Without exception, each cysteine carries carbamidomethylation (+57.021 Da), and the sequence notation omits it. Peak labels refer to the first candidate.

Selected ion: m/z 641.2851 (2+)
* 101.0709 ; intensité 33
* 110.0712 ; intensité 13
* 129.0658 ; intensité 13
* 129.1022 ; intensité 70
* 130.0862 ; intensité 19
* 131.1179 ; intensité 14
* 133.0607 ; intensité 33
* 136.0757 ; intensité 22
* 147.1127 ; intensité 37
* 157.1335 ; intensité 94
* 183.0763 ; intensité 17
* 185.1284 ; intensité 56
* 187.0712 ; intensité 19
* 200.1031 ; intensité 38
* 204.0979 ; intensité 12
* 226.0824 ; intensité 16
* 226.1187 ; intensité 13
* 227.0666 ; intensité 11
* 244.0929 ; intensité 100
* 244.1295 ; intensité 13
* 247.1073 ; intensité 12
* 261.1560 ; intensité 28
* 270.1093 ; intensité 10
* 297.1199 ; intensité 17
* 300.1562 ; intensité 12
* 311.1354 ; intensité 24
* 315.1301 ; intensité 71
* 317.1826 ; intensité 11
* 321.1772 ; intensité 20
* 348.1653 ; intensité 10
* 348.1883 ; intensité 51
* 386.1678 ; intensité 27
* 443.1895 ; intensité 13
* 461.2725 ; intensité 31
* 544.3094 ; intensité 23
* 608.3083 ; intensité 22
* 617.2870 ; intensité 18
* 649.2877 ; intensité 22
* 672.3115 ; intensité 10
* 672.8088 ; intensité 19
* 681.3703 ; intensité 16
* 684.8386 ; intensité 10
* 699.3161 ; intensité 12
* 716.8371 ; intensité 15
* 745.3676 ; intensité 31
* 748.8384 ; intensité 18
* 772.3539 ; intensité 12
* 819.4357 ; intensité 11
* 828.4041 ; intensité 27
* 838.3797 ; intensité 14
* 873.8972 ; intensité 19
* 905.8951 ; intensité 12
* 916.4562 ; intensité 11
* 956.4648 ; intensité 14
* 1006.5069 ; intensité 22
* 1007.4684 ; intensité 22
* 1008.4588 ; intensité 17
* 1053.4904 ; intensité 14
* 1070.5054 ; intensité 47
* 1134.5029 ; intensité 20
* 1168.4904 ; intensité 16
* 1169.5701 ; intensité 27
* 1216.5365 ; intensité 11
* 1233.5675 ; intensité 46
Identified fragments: 147.1127 (y1 +K); 261.1560 (y2 +N); 348.1883 (y3 +S); 461.2725 (y4 +L); 608.3083 (y5 +M[+15.9949]); 745.3676 (y6 +H); 129.1022 (y1-H2O); 130.0862 (y1-NH3); 244.1295 (y2-NH3); 544.3094 (y5-CH4SO); 681.3703 (y6-CH4SO); 101.0709 (immonium Q); 110.0712 (immonium H); 136.0757 (immonium Y)
Peptide call: YNQMHM[+15.9949]LSNK
Match probability: 90%
Monoisotopic mass: 1280.5642 Da
Mass error: -6.7 ppm
Intensity explained: 26%
Cleavages seen: 6 of 9
Order taken from the database: Y1-M4

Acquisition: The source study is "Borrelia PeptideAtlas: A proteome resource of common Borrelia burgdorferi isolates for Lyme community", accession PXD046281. Biological source: Borreliella burgdorferi. Recorded for this sample: run type: fraction series; strain: B31-5A4; extract: total proteome, high pH reversed-phase fractionation; fraction: fraction 4.